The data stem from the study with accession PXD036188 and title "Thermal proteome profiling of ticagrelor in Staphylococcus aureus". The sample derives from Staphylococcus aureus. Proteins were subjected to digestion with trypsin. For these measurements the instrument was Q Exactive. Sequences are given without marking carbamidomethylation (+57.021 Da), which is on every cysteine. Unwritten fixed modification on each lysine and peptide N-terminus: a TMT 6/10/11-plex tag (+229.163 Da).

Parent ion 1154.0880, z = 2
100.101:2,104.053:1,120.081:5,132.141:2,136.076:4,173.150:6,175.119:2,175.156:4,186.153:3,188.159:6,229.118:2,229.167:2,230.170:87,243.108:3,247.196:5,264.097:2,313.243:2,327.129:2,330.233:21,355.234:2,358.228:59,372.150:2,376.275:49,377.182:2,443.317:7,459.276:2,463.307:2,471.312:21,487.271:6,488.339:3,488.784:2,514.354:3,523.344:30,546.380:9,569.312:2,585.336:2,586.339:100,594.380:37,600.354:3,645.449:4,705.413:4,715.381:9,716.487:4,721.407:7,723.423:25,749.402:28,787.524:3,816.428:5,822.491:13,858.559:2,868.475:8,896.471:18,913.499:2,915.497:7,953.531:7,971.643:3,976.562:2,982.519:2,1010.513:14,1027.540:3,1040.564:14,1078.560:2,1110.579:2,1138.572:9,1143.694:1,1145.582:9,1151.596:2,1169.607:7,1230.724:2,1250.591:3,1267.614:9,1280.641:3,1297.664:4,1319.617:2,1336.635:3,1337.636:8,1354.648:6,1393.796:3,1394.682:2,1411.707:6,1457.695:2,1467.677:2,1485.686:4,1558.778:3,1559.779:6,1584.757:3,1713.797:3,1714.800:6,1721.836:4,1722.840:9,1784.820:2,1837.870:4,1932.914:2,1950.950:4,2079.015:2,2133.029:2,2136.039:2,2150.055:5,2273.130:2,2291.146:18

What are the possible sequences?
QLDYFNQESMVEAFK
Reliability: 99%

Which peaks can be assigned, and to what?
{"y1": 376.28, "y2": 523.34, "y3": 594.38, "y4": 723.42, "y5": 822.49, "y6": 953.53, "y7": 1040.56, "y8": 1169.61, "y9": 1297.66, "y10": 1411.71, "y11": 1558.78, "y12": 1721.84, "b1": 358.23, "b2": 471.31, "b3": 586.34, "b4": 749.40, "b5": 896.47, "b6": 1010.51, "b7": 1138.57, "b8": 1267.61, "b9": 1354.65, "b10": 1485.69, "b11": 1584.76, "b12": 1713.80, "b13": 1784.82, "y4-18": 705.41, "y8-18": 1151.60, "y9-17": 1280.64, "y10-17": 1394.68, "y14-17": 1932.91, "b3-17": 569.31, "b8-17": 1250.59, "b9-18": 1336.64, "b10-18": 1467.68, "a1": 330.23, "a2": 443.32, "a4": 721.41, "a5": 868.48, "a6": 982.52, "a7": 1110.58, "a10": 1457.70, "p-17^2": 1145.58, "int. LD": 229.12, "int. NQ": 243.11, "int. NQE": 372.15, "immonium M": 104.05, "immonium F": 120.08, "immonium Y": 136.08, "intact tag": 230.17}

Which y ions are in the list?
y1, y2, y3, y4, y5, y6, y7, y8, y9, y10, y11 and y12.